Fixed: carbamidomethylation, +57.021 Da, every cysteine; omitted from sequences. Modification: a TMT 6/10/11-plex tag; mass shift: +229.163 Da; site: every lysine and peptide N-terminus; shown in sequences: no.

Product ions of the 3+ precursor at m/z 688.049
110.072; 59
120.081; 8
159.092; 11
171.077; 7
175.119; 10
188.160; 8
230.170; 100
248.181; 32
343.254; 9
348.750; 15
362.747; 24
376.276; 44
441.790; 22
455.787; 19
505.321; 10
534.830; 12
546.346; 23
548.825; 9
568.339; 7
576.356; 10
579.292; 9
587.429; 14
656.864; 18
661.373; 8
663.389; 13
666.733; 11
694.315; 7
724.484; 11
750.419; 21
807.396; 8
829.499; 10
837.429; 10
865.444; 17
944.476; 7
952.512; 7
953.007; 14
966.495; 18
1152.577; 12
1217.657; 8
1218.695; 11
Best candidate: KHWWTDSSAEK
Certainty: 99%
Alternative assignments: none close
Theoretical neutral mass: 2061.1252 Da; Share of listed intensity explained: 61%; Observed mass: 2061.125 Da
Fragment annotation: 110.07 [immonium H], 159.09 [immonium W], 230.17 [whole tag], 362.75 [b2^2], 376.28 [y1], 455.79 [b3^2], 505.32 [y2], 548.83 [b4^2], 576.36 [y3], 587.43 [b1], 656.86 [b6^2], 663.39 [y4], 724.48 [b2], 750.42 [y5], 865.44 [y6], 966.50 [y7], 1152.58 [y8]

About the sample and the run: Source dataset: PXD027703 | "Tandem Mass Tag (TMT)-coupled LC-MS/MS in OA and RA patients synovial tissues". Species of origin: Homo sapiens. Conditions of this sample: run type: fraction series; material: synovial tissue; mixed groups: rheumatoid arthritis pools and osteoarthritis pools; extract: high pH reversed-phase peptide fraction. Digest: trypsin. MS instrument: Q Exactive | fragmentation: HCD.